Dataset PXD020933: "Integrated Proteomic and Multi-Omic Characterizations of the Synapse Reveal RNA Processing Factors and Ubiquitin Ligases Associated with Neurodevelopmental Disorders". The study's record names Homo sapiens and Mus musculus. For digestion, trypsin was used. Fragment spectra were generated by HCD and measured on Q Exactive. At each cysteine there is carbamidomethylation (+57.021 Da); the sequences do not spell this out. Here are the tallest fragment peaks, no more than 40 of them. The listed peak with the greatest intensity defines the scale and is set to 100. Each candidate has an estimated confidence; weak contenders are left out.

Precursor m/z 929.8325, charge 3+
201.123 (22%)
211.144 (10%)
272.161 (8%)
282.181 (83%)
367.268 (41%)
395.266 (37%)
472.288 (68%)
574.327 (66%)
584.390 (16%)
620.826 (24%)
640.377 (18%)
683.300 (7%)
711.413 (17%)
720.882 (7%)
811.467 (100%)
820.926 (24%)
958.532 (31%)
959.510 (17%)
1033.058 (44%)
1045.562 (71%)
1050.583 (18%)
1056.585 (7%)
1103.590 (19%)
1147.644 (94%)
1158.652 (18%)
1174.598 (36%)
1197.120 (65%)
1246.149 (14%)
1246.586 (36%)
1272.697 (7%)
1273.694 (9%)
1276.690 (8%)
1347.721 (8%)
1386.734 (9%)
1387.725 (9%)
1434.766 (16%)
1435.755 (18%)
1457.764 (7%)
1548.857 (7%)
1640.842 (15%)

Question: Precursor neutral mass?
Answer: Computed: 2786.476 Da. Method: (m/z − 1.00728) × 3.

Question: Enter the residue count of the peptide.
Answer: 27 amino acid residues.

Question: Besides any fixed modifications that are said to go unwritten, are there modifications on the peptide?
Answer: No reportable modification.

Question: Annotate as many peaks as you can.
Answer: 272.161 is y(5)²⁺, 640.377 is y(6), 711.413 is y(7), 1050.583 is y(10), 1147.644 is y(11), 574.327 is y(11)²⁺, 1276.690 is y(12), 1347.721 is y(13), 1434.766 is y(14), 1033.058 is y(20)²⁺, 1197.120 is y(23)²⁺, 211.144 is b(2), 282.181 is b(3), 395.266 is b(4), 1103.590 is b(11), 620.826 is b(12)²⁺, 720.882 is b(14)²⁺, 1640.842 is b(16), 820.926 is b(16)²⁺, 367.268 is a(4), 201.123 is int(LS)

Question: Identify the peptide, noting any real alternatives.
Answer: LPALPCAPPSVHLSAEPPLEAPGTPLR
Reliability: near certain, 99%

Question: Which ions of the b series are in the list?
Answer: b2, b3, b4, b11, b12, b14 and b16.

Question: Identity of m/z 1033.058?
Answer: Identity of m/z 1033.058: y(20)²⁺ - the last 20 residues (PPSVHLSAEPPLEAPGTPLR), charge 2+.

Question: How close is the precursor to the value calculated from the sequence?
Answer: Error -1.2 ppm vs. calculated m/z 929.8336.

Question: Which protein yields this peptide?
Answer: Immunoglobulin superfamily containing leucine-rich repeat protein 2 (ISLR2, Q6UXK2, Homo sapiens), residues 225 to 251.